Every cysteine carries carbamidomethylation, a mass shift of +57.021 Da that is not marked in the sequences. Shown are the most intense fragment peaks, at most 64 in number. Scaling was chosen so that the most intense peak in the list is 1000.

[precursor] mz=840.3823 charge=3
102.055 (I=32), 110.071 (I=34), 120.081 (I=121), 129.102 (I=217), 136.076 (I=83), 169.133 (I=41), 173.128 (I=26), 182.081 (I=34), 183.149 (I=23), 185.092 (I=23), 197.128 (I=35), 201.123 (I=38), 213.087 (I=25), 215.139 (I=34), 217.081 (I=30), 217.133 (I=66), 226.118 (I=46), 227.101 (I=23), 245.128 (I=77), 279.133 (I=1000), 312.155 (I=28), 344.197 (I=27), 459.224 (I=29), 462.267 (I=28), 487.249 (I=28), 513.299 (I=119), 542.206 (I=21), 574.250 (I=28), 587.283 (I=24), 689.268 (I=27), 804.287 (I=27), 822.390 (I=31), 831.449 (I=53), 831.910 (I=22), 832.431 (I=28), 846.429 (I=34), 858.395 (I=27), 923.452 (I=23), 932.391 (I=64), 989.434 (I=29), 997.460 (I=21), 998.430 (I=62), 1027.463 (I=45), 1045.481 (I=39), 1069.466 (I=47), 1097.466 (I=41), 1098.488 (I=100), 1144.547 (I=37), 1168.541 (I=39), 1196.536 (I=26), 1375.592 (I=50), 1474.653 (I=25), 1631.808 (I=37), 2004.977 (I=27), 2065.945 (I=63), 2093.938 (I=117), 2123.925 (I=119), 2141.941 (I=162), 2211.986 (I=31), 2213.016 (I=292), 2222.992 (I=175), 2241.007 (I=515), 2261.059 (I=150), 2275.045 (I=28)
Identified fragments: 182.081 is y(1), 279.133 is y(2), 1098.488 is y(9), 1375.592 is y(12), 1474.653 is y(13), 245.128 is b(2), 344.197 is b(3), 459.224 is b(4), 574.250 is b(5), 932.391 is b(8), 1045.481 is b(9), 1144.547 is b(10), 2141.941 is b(19), 2241.007 is b(20), 1027.463 is b(9)-H2O, 2123.925 is b(19)-H2O, 2222.992 is b(20)-H2O, 217.133 is a(2), 2213.016 is a(20), 169.133 is internal PV-CO, 197.128 is internal PV, 217.081 is internal ES, 312.155 is internal PVD, 542.206 is internal PVDDD, 102.055 is imm. E, 120.081 is imm. F, 136.076 is imm. Y
Peptide: FPVDDDDKIVGGYTCRESSVPY (prob. 99%)
Precursor mass error: -2.8 ppm
Intensity explained: 66%
Backbone bonds with an ion: 11 of 21
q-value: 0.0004

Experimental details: Sampled organism(s): Mus musculus. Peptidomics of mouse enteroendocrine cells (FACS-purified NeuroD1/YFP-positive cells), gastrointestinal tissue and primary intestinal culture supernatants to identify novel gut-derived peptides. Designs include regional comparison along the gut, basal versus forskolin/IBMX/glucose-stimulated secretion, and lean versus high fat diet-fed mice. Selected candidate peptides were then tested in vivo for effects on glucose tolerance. Proteolytic digestion was not part of the sample preparation. Tandem mass spectra were obtained on Q Exactive.